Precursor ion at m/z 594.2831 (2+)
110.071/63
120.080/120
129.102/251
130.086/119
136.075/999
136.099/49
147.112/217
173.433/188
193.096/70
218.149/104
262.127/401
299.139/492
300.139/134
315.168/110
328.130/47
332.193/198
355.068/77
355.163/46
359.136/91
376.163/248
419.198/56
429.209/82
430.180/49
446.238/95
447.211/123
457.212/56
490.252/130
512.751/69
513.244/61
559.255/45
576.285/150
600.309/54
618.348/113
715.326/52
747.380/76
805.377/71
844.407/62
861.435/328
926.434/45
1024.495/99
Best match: YYNEKLDDK
Reliability: near certain
PTMs: none
Theoretical neutral mass: 1186.5506 Da
Intensity explained: 51%
Source protein: DegT/DnrJ/EryC1/StrS aminotransferase family protein (degT, D5RFH1)
Residues the ladder does not order: L6-D7
What each peak is: 147.112: y1; 490.252: y4; 618.348: y5; 747.380: y6; 861.435: y7; 1024.495: y8; 512.751: y8^2; 926.434: b7; 129.102: y1-H2O; 130.086: y1-NH3; 844.407: y7-NH3; 299.139: a2; 136.075: imm Y

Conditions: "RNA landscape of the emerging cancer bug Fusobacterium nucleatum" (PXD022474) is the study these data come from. The sample under study is from Fusobacterium nucleatum subsp. nucleatum ATCC 23726. The sample: strain: ATCC 23726. Proteolysis was carried out with trypsin. Instrument used: Orbitrap Fusion. Fragmentation used: HCD.